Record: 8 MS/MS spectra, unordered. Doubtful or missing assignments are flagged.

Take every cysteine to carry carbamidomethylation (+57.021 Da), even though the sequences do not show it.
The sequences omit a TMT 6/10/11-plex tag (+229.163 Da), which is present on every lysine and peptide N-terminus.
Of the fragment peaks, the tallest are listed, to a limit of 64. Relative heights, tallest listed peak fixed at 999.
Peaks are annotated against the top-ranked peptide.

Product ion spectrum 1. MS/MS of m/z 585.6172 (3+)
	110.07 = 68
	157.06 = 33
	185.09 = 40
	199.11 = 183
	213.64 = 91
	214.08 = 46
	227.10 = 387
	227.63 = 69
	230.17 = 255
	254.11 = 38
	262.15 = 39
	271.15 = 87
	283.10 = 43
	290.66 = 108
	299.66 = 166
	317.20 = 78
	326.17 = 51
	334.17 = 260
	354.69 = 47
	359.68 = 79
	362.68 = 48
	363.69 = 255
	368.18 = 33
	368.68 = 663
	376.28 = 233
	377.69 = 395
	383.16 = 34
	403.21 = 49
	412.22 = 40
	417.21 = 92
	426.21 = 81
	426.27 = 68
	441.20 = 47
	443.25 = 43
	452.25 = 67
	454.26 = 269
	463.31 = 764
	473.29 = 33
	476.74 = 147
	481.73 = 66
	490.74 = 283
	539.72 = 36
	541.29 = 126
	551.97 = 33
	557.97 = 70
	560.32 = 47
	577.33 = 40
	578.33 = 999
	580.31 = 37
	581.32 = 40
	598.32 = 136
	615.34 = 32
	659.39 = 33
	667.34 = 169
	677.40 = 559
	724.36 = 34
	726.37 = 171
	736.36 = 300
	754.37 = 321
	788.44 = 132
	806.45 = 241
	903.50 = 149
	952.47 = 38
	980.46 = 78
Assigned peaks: y(1) = 376.28 | y(2) = 463.31 | y(3) = 578.33 | y(4) = 677.40 | y(5) = 806.45 | y(6) = 903.50 | y(6)++ = 452.25 | b(1) = 317.20 | b(2) = 454.26 | b(2)++ = 227.63 | b(3) = 541.29 | b(3)++ = 271.15 | b(4) = 598.32 | b(4)++ = 299.66 | b(5)++ = 383.16 | b(8)++ = 539.72 | y(3)-H2O = 560.32 | y(4)-H2O = 659.39 | y(5)-H2O = 788.44 | y(6)-H2O++ = 443.25 | b(3)-H2O++ = 262.15 | b(4)-H2O = 580.31 | b(4)-H2O++ = 290.66 | b(5)-H3PO4 = 667.34 | b(5)-H3PO4++ = 334.17 | b(6)-H3PO4 = 754.37 | b(6)-H3PO4++ = 377.69 | b(7)-H3PO4++ = 426.21 | b(8)-H3PO4 = 980.46 | b(8)-H3PO4++ = 490.74 | a(2) = 426.27 | SP internal = 185.09 | PE-CO internal = 199.11 | PE internal = 227.10 | PEV internal = 326.17 | PEVD internal = 441.20 | imm(H) = 110.07 | tag ion = 230.17
Best match: SHSGS[Phospho]SPEVDSK
Confidence: high, 90%
Not ruled out: SHSGSS[Phospho]PEVDSK, very low, 5%
Share of listed intensity explained: 74%

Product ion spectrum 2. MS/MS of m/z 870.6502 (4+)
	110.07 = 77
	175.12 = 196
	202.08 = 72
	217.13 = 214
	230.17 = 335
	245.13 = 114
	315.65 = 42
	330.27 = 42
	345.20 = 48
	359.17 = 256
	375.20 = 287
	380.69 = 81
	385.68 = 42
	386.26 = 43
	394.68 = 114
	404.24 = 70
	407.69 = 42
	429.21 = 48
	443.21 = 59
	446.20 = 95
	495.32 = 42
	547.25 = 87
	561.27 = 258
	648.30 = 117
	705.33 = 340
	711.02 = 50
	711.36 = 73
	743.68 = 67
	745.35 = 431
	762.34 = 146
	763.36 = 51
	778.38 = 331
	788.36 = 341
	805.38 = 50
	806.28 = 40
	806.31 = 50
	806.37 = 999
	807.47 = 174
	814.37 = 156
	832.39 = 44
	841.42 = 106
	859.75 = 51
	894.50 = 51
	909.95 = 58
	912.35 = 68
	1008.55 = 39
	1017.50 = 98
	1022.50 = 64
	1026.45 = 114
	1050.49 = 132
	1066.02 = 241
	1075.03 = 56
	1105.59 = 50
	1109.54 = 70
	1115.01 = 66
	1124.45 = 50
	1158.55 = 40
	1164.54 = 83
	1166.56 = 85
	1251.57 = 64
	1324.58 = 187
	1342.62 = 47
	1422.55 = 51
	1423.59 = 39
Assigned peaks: y(1) = 175.12 | y(3) = 375.20 | y(5) = 547.25 | y(7) = 745.35 | y(8) = 912.35 | y(13) = 1422.55 | y(19)++ = 1115.01 | y(19)+++ = 743.68 | b(1) = 345.20 | b(3) = 561.27 | b(4) = 648.30 | b(5) = 705.33 | b(6) = 806.37 | b(8) = 1050.49 | b(9) = 1164.54 | b(10) = 1251.57 | y(8)-H3PO4 = 814.37 | y(8)-H3PO4++ = 407.69 | y(10)-H3PO4 = 1026.45 | y(13)-H3PO4 = 1324.58 | y(14)-H3PO4++ = 841.42 | y(15)-H3PO4++ = 909.95 | y(18)-H3PO4++ = 1017.50 | y(19)-H3PO4++ = 1066.02 | y(20)-H3PO4++ = 1109.54 | y(21)-H3PO4++ = 1166.56 | b(6)-H2O = 788.36 | a(6) = 778.38 | a(8) = 1022.50 | NS internal = 202.08 | PF-CO internal = 217.13 | PF internal = 245.13 | PFN internal = 359.17 | PFNS internal = 446.20 | HK internal = 495.32 | PGSAHK internal = 807.47 | imm(H) = 110.07 | tag ion = 230.17
Best match: DTDSGTPFNSPGSAHKPSNPDS[Phospho]PTGDAER
Confidence: very high, 98%
Share of listed intensity explained: 82%

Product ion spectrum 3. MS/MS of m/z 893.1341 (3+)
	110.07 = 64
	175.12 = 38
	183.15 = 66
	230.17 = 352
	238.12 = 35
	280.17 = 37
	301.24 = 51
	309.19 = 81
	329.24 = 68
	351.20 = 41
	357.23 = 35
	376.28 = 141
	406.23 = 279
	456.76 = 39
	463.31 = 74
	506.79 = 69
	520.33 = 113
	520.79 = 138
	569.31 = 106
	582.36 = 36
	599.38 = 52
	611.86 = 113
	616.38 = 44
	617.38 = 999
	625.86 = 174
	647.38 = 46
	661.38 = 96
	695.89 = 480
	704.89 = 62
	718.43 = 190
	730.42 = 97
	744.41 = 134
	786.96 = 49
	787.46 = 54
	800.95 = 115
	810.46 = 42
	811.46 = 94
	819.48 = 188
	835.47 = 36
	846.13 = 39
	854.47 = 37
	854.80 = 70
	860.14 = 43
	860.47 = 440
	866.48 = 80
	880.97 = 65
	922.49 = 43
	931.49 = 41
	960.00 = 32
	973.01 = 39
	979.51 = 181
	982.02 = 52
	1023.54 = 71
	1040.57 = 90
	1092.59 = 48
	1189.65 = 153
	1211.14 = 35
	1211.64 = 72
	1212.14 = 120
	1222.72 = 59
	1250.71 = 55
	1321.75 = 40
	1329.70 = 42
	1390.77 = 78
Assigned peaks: y(1) = 376.28 | y(2) = 463.31 | y(3) = 520.33 | y(4) = 617.38 | y(4)++ = 309.19 | y(5) = 718.43 | y(6) = 819.48 | y(7) = 979.51 | y(8) = 1092.59 | y(9) = 1189.65 | b(1) = 329.24 | b(4) = 599.38 | b(6) = 811.46 | b(6)++ = 406.23 | b(7)++ = 456.76 | b(8) = 1040.57 | b(8)++ = 520.79 | b(9)++ = 569.31 | b(10) = 1250.71 | b(10)++ = 625.86 | b(11) = 1321.75 | b(11)++ = 661.38 | y(5)-NH3++ = 351.20 | y(11)-H3PO4 = 1329.70 | b(4)-NH3 = 582.36 | b(8)-NH3 = 1023.54 | b(12)-H3PO4 = 1390.77 | b(12)-H3PO4++ = 695.89 | b(13)-H3PO4++ = 744.41 | b(14)-H3PO4++ = 800.95 | b(15)-H3PO4++ = 880.97 | b(16)-H3PO4++ = 931.49 | b(17)-H3PO4++ = 982.02 | a(1) = 301.24 | a(10) = 1222.72 | precursor-H3PO4+++ = 860.47 | tag ion = 230.17
Best match: VGGRPDTQPLAS[Phospho]PLCTTPGSK
Confidence: very high, 99%
Share of listed intensity explained: 78%

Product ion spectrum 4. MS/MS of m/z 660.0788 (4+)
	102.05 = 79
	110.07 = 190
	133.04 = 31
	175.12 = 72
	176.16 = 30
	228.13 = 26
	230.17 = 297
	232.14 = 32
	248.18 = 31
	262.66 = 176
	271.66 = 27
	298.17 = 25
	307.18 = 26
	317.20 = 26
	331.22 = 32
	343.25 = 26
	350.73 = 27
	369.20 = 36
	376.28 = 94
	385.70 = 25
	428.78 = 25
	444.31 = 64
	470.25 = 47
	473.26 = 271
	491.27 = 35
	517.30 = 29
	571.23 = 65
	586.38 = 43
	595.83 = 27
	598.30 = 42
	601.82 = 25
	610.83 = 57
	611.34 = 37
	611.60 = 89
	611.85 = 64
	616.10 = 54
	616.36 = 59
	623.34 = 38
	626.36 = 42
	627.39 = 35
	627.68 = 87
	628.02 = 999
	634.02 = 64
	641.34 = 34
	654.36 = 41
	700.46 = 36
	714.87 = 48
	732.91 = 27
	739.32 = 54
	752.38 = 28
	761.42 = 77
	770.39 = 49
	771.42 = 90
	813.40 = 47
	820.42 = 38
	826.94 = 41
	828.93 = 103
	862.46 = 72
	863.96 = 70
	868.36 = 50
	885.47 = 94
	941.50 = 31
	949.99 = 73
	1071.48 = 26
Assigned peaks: y(1) = 175.12 | y(2) = 232.14 | y(3) = 369.20 | y(4) = 470.25 | y(5) = 598.30 | y(7) = 813.40 | y(9) = 1071.48 | y(10)++ = 714.87 | y(11)++ = 771.42 | y(12)++ = 828.93 | y(13)++ = 885.47 | y(14)++ = 949.99 | b(1) = 317.20 | b(3) = 571.23 | b(5) = 739.32 | b(6) = 868.36 | y(12)-NH3++ = 820.42 | b(3)-H3PO4 = 473.26 | b(5)-H3PO4 = 641.34 | b(6)-H3PO4 = 770.39 | b(12)-H3PO4++ = 863.96 | DLK internal = 586.38 | imm(E) = 102.05 | imm(H) = 110.07 | tag ion = 230.17
Best match: SSS[Phospho]PAELDLKEESQQTHGR
Confidence: moderate, 70%
Not ruled out: SS[Phospho]SPAELDLKEESQQTHGR, very low, 25%

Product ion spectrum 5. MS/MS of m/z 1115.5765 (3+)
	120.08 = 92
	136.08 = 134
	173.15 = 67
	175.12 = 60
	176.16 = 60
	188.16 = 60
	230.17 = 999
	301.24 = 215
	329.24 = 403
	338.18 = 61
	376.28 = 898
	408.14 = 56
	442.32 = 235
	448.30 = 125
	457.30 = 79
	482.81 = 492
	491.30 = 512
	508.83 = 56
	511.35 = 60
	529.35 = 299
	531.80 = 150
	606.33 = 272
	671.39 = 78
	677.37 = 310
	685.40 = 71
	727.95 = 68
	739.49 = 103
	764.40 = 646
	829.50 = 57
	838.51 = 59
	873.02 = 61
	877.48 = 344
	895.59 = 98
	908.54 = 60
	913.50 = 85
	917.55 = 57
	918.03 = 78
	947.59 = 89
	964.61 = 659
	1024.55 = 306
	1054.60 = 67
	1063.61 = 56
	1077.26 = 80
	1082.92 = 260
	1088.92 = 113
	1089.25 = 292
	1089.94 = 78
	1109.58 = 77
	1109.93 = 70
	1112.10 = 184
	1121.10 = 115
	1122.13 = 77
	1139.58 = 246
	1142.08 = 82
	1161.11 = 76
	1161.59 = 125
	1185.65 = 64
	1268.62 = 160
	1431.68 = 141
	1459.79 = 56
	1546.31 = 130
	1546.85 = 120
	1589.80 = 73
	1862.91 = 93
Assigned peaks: y(1) = 376.28 | y(2) = 491.30 | y(3) = 606.33 | y(4) = 677.37 | y(5) = 764.40 | y(6) = 877.48 | y(7) = 1024.55 | y(8) = 1139.58 | y(9) = 1268.62 | y(10) = 1431.68 | y(19)++ = 1142.08 | b(1) = 329.24 | b(2) = 442.32 | b(3) = 529.35 | b(5) = 739.49 | b(6) = 895.59 | b(6)++ = 448.30 | b(7)++ = 531.80 | b(3)-H2O = 511.35 | b(7)-H3PO4 = 964.61 | b(7)-H3PO4++ = 482.81 | b(19)-H3PO4++ = 1112.10 | a(1) = 301.24 | precursor-H3PO4+++ = 1082.92 | precursor-H2O+++ = 1109.58 | YED internal = 408.14 | imm(F) = 120.08 | imm(Y) = 136.08 | tag ion = 230.17
Best match: VLSPLRS[Phospho]PPLIGSESAYEDFLSADDK
Confidence: very high, 99%
Share of listed intensity explained: 75%

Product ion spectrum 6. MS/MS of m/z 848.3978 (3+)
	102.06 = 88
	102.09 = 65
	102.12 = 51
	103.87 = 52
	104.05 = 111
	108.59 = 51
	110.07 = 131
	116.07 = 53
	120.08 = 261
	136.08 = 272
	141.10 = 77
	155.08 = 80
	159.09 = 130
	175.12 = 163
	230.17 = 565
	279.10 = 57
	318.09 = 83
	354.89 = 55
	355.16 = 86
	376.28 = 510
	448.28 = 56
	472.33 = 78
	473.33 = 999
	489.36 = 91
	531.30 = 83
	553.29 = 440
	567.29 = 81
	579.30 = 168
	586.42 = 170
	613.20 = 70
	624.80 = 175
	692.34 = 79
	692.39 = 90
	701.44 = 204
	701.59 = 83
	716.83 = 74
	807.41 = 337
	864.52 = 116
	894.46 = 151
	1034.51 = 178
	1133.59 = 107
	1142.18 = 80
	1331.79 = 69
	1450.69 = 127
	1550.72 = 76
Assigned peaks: y(1) = 376.28 | y(2) = 473.33 | y(3) = 586.42 | y(4) = 701.44 | y(5) = 864.52 | b(3) = 579.30 | b(4) = 692.39 | b(5) = 807.41 | b(6) = 894.46 | b(8)-H3PO4 = 1034.51 | b(9)-H3PO4 = 1133.59 | YD internal = 279.10 | DSD internal = 318.09 | imm(M) = 104.05 | imm(F) = 120.08 | imm(Y) = 136.08 | tag ion = 230.17
Best match: FSDLDSAS[Phospho]VDSDMYDLPK
Confidence: high, 90%
Not ruled out: FSDLDS[Phospho]ASVDSDMYDLPK, very low, 5%
Share of listed intensity explained: 61%

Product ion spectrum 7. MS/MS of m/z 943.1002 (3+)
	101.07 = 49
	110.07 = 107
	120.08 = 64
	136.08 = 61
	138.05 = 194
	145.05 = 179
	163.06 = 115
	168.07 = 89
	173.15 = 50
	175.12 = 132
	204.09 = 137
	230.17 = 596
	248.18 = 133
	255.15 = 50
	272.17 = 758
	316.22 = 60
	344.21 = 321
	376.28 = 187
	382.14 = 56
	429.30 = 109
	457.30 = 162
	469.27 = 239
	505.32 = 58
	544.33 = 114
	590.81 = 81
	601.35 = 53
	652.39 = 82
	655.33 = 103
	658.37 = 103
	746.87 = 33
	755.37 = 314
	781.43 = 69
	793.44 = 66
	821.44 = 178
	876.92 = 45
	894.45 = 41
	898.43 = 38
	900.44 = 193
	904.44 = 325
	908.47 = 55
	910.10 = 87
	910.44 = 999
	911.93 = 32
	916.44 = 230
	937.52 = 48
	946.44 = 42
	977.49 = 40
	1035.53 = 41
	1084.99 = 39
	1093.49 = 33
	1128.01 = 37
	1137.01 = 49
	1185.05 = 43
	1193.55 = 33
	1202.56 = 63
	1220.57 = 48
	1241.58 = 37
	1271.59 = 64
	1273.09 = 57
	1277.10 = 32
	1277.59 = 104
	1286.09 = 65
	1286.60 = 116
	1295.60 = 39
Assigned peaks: y(1) = 376.28 | y(2) = 505.32 | y(3) = 652.39 | y(4) = 781.43 | y(5) = 937.52 | y(5)++ = 469.27 | y(7)++ = 590.81 | y(8)++ = 655.33 | y(10)++ = 755.37 | y(12)++ = 876.92 | b(1) = 344.21 | b(2) = 457.30 | b(3) = 544.33 | b(4) = 601.35 | b(5) = 658.37 | b(6) = 821.44 | b(7) = 908.47 | y(6)-NH3 = 1035.53 | y(10)-NH3++ = 746.87 | y(17)-H3PO4++ = 1093.49 | y(18)-H3PO4++ = 1137.01 | y(19)-H3PO4++ = 1193.55 | b(8)-H3PO4 = 977.49 | b(10)-H3PO4 = 1220.57 | a(1) = 316.22 | a(2) = 429.30 | a(6) = 793.44 | precursor-H3PO4+++ = 910.44 | imm(Q) = 101.07 | imm(F) = 120.08 | imm(Y) = 136.08 | tag ion = 230.17
Best match: NLSGGYSS[Phospho]QDAEEQDREFEK
Confidence: high, 95%
Share of listed intensity explained: 55%

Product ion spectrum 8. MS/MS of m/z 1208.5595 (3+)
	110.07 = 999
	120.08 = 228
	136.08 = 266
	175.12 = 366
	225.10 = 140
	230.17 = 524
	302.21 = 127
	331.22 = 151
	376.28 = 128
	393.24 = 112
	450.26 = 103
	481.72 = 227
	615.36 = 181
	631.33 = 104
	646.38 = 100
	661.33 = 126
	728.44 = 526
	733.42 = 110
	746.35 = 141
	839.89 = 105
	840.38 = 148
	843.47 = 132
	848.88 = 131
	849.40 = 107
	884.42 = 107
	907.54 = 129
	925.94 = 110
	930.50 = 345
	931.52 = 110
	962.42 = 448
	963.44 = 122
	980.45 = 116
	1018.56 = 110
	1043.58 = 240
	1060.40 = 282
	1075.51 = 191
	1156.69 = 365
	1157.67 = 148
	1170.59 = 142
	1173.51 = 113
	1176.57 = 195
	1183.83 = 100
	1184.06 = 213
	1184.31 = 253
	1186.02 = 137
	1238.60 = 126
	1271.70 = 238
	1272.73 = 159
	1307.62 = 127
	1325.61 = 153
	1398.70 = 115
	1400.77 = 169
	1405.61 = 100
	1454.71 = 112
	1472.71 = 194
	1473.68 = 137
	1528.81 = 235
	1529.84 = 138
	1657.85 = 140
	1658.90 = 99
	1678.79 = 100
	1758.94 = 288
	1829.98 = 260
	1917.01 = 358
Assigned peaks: y(1) = 175.12 | y(5) = 615.36 | y(6) = 728.44 | y(7) = 843.47 | y(8) = 930.50 | y(9) = 1043.58 | y(11) = 1271.70 | y(13) = 1528.81 | y(14) = 1657.85 | b(1) = 331.22 | b(8) = 1060.40 | b(5)-H3PO4 = 631.33 | b(6)-H3PO4 = 746.35 | b(8)-H3PO4 = 962.42 | b(9)-H3PO4 = 1075.51 | b(11)-H3PO4 = 1325.61 | b(14)-H3PO4++ = 848.88 | HS internal = 225.10 | imm(H) = 110.07 | imm(F) = 120.08 | imm(Y) = 136.08 | tag ion = 230.17
Best match: TSSGS[Phospho]DTDIYSFHSATEQEDLLSDIQQAIR
Confidence: low, 45%
Not ruled out: TS[Phospho]SGSDTDIYSFHSATEQEDLLSDIQQAIR, very low, 25%; TSS[Phospho]GSDTDIYSFHSATEQEDLLSDIQQAIR, very low, 20%; TSSGSDT[Phospho]DIYSFHSATEQEDLLSDIQQAIR, very low, 5%

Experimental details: The origin of the sample is Rattus norvegicus. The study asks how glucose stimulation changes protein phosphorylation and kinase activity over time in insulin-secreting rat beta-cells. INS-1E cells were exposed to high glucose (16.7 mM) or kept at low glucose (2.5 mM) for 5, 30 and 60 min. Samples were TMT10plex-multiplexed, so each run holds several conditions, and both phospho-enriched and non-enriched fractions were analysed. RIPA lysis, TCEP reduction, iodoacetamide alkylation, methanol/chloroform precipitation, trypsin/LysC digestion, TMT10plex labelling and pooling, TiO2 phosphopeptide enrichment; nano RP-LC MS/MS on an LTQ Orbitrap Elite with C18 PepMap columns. Protease for the digest: trypsin. Run on LTQ Orbitrap Elite.